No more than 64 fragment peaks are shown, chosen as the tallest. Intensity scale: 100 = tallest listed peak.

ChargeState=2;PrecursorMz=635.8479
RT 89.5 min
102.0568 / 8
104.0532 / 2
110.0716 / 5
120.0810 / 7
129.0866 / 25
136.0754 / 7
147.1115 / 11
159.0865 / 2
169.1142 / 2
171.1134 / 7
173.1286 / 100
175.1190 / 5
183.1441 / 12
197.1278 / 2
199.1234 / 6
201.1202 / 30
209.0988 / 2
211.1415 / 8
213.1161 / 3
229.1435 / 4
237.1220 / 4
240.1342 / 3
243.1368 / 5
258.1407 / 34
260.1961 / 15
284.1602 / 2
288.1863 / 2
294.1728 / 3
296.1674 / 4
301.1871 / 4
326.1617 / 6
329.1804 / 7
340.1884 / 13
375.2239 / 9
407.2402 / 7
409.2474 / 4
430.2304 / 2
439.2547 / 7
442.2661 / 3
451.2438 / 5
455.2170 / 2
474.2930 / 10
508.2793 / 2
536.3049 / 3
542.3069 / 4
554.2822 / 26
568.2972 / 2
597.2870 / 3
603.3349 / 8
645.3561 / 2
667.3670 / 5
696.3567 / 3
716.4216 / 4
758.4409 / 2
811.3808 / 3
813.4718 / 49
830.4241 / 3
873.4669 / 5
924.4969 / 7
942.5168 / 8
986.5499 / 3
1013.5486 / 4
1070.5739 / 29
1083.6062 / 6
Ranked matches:
1. SLGAEPLEVDIK (confidence 99%)
Modified residues: none; Molecular formula: C56H95N13O20; Calculated monoisotopic mass: 1269.6816 Da; Error: -0.3 ppm; Backbone bonds with an ion: 10 of 11; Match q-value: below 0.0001; Order taken from the database: S1-L2
Identified fragments:
ion	m/z
y1	147.1115
int(LG)	171.1134
a2	173.1286
b2	201.1202
b3-18	240.1342
b3	258.1407
y2	260.1961
a4	301.1871
b4	329.1804
int(EPL)	340.1884
y3	375.2239
y7^2	407.2402
int(PLEV)	439.2547
y4	474.2930
int(PLEVD)	554.2822
y5	603.3349
int(PLEVDI)	667.3670
y6	716.4216
y7	813.4718
y8-18	924.4969
y8	942.5168
y9	1013.5486
y10	1070.5739

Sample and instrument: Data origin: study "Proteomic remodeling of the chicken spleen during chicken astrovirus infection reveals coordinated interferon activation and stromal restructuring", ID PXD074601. In terms of species, the sample is from Gallus gallus. Peptides were produced with trypsin as the protease. Measurements were performed with Q Exactive as the instrument.